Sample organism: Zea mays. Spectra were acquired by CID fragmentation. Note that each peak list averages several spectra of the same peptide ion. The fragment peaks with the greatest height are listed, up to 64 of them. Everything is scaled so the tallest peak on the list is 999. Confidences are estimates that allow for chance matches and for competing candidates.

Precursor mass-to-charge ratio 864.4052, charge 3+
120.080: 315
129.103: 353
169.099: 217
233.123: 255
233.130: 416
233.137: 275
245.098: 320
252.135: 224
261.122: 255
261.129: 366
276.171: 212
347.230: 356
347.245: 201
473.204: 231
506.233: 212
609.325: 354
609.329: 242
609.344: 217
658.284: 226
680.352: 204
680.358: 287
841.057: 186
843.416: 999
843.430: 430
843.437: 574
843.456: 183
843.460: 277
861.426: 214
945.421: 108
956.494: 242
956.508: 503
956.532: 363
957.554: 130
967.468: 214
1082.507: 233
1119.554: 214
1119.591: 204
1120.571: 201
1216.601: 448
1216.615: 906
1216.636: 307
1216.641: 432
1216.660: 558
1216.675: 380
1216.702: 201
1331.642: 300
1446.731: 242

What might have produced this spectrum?
APM[Oxidation]IDNPDFKDDPYIYAFDSLK - 99%

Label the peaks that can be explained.
F immonium 120.080
y1-H2O 129.103
b2 169.099
b3-CH4SO 252.135
y3 347.230
internal PM[Oxidation]ID 473.204
y5 609.325
b6 658.284
y6 680.358
y7 843.430
y14++ 861.426
y8 956.508
y16++ 967.468
y9 1119.554
y9 isotope 1120.571
y10 1216.615
y11 1331.642